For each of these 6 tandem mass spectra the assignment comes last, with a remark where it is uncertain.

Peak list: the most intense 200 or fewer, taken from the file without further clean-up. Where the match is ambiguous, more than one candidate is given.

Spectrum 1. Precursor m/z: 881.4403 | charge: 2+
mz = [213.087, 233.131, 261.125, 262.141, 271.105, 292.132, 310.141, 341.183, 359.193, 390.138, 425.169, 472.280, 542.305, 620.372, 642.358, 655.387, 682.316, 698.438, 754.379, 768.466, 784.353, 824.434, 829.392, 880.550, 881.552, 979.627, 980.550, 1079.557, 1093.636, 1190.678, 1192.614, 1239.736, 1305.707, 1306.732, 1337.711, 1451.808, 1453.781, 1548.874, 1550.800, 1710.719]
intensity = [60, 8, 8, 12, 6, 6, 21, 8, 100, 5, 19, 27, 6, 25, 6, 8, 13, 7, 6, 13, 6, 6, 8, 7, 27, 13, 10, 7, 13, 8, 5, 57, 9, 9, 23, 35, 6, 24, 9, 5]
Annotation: 262.141 is y2 +DK | 359.193 is y3 +P | 472.280 is y4 +L | 698.438 is y6 +LL | 1337.711 is y11 | 213.087 is b2 +DP | 310.141 is b3 +P | 425.169 is b4 +D | 784.353 is b7 +PYV | 341.183 is y3-H2O | 979.627 is y9-H3PO4 | 1239.736 is y11-H3PO4 | 620.372 is y11-H3PO4++ | 1451.808 is y13-H3PO4 | 1548.874 is y14-H3PO4 | 292.132 is b3-H2O | 1192.614 is b11-H3PO4 | 1305.707 is b12-H3PO4 | 233.131 is int. PY-CO | 261.125 is int. PY
Rank 1: DPPDPYVS(ph)LLLLPDK (confident, 99%)
Modifications: phosphorylation on S8
Monoisotopic mass: 1760.8638 Da
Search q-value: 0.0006

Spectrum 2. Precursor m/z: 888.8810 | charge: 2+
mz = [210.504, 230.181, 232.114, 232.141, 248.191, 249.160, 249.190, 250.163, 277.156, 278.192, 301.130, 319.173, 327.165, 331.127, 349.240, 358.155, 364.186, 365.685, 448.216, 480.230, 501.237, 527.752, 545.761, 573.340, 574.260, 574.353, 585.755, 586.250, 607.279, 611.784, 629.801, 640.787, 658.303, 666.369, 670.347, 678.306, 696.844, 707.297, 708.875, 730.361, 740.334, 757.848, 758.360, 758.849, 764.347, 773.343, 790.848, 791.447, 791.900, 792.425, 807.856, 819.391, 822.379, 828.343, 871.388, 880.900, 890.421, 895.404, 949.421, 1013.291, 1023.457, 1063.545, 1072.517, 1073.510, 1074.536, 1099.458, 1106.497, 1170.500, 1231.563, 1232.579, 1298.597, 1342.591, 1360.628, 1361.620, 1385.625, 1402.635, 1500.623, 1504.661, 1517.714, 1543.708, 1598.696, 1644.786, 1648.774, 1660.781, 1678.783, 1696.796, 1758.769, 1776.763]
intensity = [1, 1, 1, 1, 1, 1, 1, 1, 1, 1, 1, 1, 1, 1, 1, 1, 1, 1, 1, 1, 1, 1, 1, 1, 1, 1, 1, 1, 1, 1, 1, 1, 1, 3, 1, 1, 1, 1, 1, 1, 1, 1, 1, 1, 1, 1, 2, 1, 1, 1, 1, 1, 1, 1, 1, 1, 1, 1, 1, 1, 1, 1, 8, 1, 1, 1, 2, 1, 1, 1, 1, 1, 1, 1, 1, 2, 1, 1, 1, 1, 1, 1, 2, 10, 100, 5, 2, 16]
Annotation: 232.141 is y2 +GR | 319.173 is y3 +S | 448.216 is y4 +E | 828.343 is y7 +RGS(ph) | 1099.458 is y10 +GVD | 1170.500 is y11 +A | 585.755 is y11++ | 707.297 is y14++ +GAD | 1500.623 is y15 +S | 277.156 is b2 +YL | 364.186 is b3 +S | 607.279 is b6 +GAD | 678.306 is b7 +A | 949.421 is b10 +GVD | 574.260 is y6-H3PO4 | 730.361 is y7-H3PO4 | 501.237 is y10-H3PO4++ | 1072.517 is y11-H3PO4 | 629.801 is y13-H3PO4++ | 658.303 is y14-H3PO4++ | 1402.635 is y15-H3PO4 | 758.360 is y16-H3PO4++ | 1231.563 is b13-H3PO4 | 1360.628 is b14-H3PO4 | 1504.661 is b16-H3PO4 | 249.160 is a2 | 1776.763 is parent | 250.163 is a2 M+1
Rank 1: YLSGADAGVDRGS(ph)ESGR (likely, 80%); or YLSGADAGVDRGSES(ph)GR (unlikely, 10%)
These differ only in where the modification sits.

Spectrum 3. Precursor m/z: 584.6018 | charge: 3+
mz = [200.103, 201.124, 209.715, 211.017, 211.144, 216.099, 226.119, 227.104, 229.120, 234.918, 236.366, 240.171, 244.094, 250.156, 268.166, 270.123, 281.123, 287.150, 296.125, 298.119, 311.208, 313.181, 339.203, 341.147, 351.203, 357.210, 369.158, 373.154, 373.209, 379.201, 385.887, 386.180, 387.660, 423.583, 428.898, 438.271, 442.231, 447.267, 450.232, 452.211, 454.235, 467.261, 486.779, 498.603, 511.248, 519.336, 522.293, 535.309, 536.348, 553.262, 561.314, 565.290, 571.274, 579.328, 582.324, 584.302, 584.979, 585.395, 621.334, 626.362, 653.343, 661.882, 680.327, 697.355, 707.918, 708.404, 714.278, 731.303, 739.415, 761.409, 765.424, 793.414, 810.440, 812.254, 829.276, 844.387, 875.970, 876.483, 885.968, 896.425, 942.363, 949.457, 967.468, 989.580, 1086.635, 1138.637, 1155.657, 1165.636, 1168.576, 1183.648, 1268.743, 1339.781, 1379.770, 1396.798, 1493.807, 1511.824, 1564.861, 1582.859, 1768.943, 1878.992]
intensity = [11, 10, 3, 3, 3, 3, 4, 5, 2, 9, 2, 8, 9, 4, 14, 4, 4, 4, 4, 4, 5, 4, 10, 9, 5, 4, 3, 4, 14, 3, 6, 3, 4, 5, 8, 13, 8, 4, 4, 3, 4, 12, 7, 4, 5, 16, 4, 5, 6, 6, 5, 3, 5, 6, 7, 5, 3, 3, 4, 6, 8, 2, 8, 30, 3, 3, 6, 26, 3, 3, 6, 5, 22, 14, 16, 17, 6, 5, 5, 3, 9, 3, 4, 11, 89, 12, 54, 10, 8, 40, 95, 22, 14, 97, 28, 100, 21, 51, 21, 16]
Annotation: 373.209 is y3 +PEK | 829.276 is y6 +C(cam)ES(ph) | 942.363 is y7 +L | 229.120 is b2 +DL | 357.210 is b3 +K | 697.355 is b6 +PEN | 810.440 is b7 +I | 442.231 is y4-H3PO4 | 571.274 is y5-H3PO4 | 731.303 is y6-H3PO4 | 812.254 is y6-NH3 | 844.387 is y7-H3PO4 | 339.203 is b3-H2O | 565.290 is b5-H2O | 680.327 is b6-NH3 | 793.414 is b7-NH3 | 201.124 is a2
Rank 1: DLKPENILC(cam)ES(ph)PEK (confident, 99%)
Modifications: carbamidomethylation on C9 and phosphorylation on S11
Monoisotopic mass: 1750.7849 Da
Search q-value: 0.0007

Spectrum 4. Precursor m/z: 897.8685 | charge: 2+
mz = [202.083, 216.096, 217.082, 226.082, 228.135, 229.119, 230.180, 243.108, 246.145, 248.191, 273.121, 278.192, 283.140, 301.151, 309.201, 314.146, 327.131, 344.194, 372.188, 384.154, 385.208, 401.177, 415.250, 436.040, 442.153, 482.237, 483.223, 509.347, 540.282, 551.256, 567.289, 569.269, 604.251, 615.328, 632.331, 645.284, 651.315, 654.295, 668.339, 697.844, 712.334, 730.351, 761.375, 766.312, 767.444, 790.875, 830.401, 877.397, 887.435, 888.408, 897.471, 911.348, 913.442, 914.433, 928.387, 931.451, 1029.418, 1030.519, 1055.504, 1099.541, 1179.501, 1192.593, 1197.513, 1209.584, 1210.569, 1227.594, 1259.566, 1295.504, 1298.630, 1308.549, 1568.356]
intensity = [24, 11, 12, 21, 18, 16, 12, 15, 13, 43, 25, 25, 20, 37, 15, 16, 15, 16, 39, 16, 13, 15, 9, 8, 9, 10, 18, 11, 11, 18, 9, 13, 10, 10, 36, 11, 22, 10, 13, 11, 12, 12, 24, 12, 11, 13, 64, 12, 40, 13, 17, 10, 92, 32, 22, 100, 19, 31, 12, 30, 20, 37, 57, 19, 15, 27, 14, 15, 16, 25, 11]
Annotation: 246.145 is y2 +NI | 632.331 is y5 +RET | 761.375 is y6 +E | 928.387 is y7 +S(ph) | 1029.418 is y8 +T | 1295.504 is y10 +S(ph)V | 301.151 is b3 +VSN | 372.188 is b4 +A | 766.312 is b7 +QS(ph)V | 228.135 is y2-H2O | 229.119 is y2-NH3 | 830.401 is y7-H3PO4 | 911.348 is y7-NH3 | 931.451 is y8-H3PO4 | 1030.519 is y9-H3PO4 | 1197.513 is y10-H3PO4 | 283.140 is b3-H2O | 482.237 is b5-H2O | 483.223 is b5-NH3 | 569.269 is b6-H3PO4 | 668.339 is b7-H3PO4 | 344.194 is a4 | 273.121 is int. SNA | 314.146 is int. NAQ | 401.177 is int. SNAQ
Rank 1: VSNAQS(ph)VTS(ph)ERETNI (probable, 95%); or VSNAQS(ph)VTSERET(ph)NI (unlikely, 5%)
These differ only in where the modification sits.
Modifications: phosphorylation on S6 and phosphorylation on S9
Monoisotopic mass: 1793.7234 Da
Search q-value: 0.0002

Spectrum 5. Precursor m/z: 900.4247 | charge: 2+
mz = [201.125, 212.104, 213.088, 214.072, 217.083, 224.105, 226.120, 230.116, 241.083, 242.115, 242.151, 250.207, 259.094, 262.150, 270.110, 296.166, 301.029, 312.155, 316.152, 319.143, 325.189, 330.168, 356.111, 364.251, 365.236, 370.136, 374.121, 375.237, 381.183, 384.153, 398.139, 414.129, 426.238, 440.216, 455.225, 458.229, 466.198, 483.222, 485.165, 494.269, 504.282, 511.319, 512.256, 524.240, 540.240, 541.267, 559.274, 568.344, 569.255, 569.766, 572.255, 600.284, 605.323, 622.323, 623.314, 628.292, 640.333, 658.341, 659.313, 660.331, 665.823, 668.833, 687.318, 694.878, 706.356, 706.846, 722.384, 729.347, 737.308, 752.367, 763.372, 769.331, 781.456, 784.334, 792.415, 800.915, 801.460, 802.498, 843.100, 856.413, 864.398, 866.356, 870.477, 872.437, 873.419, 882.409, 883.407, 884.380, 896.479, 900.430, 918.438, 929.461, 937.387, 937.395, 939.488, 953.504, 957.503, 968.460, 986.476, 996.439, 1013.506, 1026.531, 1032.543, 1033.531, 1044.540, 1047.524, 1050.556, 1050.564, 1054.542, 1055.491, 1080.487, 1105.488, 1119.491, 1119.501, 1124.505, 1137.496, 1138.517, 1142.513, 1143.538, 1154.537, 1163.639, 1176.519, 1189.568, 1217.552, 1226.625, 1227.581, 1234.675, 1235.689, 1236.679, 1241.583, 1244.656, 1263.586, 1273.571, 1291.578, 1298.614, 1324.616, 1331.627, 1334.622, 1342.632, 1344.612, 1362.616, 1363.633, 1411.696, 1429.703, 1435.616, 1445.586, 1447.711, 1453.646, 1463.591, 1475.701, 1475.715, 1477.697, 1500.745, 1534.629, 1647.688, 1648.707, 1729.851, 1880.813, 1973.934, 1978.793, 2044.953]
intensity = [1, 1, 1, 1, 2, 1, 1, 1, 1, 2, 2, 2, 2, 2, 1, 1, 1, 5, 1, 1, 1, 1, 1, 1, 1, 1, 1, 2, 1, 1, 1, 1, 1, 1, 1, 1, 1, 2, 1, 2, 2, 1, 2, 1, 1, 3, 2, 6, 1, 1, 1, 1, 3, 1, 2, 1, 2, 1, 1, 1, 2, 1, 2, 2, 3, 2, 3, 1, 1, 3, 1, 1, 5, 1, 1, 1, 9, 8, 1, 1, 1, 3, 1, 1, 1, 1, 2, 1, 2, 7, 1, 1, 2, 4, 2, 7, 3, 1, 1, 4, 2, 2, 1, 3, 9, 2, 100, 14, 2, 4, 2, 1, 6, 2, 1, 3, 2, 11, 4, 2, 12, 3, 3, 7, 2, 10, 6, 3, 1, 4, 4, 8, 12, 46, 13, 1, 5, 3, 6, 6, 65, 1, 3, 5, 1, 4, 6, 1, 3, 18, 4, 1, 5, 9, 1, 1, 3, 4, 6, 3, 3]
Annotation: 262.150 is y2 +SR | 375.237 is y3 +I | 504.282 is y4 +E | 605.323 is y5 +T | 801.460 is y7 +PV | 968.460 is y8 +S(ph) | 1055.491 is y9 +S | 1142.513 is y10 +S | 1241.583 is y11 +V | 1342.632 is y12 +T | 217.083 is b2 +DT | 330.168 is b3 +L | 458.229 is b4 +Q | 559.274 is b5 +T | 658.341 is b6 +V | 870.477 is y8-H3PO4 | 957.503 is y9-H3PO4 | 1044.540 is y10-H3PO4 | 1124.505 is y10-H2O | 1244.656 is y12-H3PO4 | 1324.616 is y12-H2O | 1453.646 is y13-NH3 | 312.155 is b3-H2O | 440.216 is b4-H2O | 541.267 is b5-H2O | 640.333 is b6-H2O | 900.430 is parent++
Rank 1: DTLQTVSSS(ph)PVTEISR (likely, 70%); or DTLQTVSS(ph)SPVTEISR (unlikely, 20%)
These differ only in where the modification sits.

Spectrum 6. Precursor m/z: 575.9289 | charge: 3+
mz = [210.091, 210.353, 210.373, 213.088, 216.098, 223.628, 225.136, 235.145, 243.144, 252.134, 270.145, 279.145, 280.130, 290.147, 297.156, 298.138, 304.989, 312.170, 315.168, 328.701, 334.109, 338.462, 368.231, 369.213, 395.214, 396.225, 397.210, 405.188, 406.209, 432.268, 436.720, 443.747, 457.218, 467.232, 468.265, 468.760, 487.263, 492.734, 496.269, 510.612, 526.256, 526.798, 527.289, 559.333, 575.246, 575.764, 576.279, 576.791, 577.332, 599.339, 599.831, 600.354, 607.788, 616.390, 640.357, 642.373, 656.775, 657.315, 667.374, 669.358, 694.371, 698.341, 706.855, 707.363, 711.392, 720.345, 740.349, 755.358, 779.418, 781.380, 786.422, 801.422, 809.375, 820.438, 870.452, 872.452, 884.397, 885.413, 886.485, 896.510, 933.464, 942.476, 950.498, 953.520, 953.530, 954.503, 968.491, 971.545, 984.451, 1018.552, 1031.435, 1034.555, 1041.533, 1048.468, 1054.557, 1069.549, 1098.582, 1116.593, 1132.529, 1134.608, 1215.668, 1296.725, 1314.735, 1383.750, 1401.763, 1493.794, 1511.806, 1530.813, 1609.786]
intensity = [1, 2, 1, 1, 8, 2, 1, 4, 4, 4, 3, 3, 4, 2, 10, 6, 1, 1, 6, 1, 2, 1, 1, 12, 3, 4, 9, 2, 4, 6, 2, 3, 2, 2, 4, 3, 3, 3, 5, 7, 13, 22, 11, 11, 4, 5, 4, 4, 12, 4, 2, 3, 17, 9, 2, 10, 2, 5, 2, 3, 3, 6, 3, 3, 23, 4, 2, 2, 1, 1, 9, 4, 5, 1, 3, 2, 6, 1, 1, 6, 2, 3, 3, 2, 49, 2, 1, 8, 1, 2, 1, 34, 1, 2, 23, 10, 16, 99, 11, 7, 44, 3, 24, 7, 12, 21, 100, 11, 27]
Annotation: 290.147 is y2 +DR | 223.628 is y3++ +R | 559.333 is y4 +I | 740.349 is y5 +T(ph) | 656.775 is y10++ | 216.098 is b2 +QS | 315.168 is b3 +V | 642.373 is y5-H3PO4 | 809.375 is y6-H3PO4 | 405.188 is y6-H3PO4++ | 526.256 is y9-H3PO4++ | 607.788 is y10-H3PO4++ | 706.855 is y12-H3PO4++ | 297.156 is b3-H2O | 298.138 is b3-NH3 | 396.225 is b4-H2O | 397.210 is b4-NH3 | 801.422 is b8-H2O
Rank 1: QSVVYGGKS(ph)T(ph)IRDR (probable, 90%)
Modifications: phosphorylation on S9 and phosphorylation on T10
Monoisotopic mass: 1724.7648 Da

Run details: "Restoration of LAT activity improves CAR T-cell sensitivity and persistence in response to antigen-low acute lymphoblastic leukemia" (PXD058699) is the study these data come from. Source species: Homo sapiens. The digesting enzyme was trypsin. Instrument: Q Exactive HF-X. The peak lists were processed by MaxQuant, which moves fragments of known charge to their 1+ m/z.